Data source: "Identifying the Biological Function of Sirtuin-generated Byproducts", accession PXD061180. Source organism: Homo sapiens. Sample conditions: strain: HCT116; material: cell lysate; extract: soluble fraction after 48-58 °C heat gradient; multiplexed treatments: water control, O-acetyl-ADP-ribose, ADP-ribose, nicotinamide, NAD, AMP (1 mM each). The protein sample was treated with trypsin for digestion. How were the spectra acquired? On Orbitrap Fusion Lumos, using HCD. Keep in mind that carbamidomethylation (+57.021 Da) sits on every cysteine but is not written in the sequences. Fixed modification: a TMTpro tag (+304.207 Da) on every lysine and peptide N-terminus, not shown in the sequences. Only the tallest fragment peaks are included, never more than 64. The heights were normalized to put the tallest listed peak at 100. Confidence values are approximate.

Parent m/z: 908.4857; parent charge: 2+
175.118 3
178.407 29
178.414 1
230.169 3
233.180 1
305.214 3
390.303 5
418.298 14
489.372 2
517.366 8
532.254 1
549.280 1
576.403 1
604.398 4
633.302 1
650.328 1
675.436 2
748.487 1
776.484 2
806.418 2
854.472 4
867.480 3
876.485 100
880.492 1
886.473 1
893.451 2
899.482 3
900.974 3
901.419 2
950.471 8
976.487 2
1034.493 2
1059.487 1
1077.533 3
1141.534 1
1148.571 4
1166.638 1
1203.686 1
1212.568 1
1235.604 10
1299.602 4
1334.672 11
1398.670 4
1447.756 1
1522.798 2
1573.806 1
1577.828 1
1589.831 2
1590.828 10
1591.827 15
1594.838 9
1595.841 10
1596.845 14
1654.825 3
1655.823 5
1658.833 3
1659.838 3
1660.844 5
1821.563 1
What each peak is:
876.485,prec-CH4SO²⁺
418.298,b1
1334.672,y13-CH4SO
1235.604,y12-CH4SO
517.366,b2
390.303,a1
1299.602,y12
1148.571,y11-CH4SO
1398.670,y13
604.398,b3
175.118,y1
305.214,cleaved tag
1077.533,y10-CH4SO
899.482,prec-H2O²⁺
976.487,y9-CH4SO
893.451,y8
675.436,b4
489.372,a2
806.418,y7
776.484,b5
532.254,y4-NH3
650.328,y5
748.487,a5
1166.638,b9
1141.534,y10
1212.568,y11
576.403,a3
549.280,y4
633.302,y5-NH3
1203.686,b10-CH4SO
Leading candidate: LVSATM(ox)SGVTTCLR (confident, 99%)
PTMs: oxidation on M6
Formula: C69[13C]7H135N19[15N]2O25S2
Calculated monoisotopic mass: 1814.9555 Da
Intensity explained: 58%
Bonds covered: 10 of 13
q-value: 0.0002
Residues the ladder does not order: G8-V9, T11-L13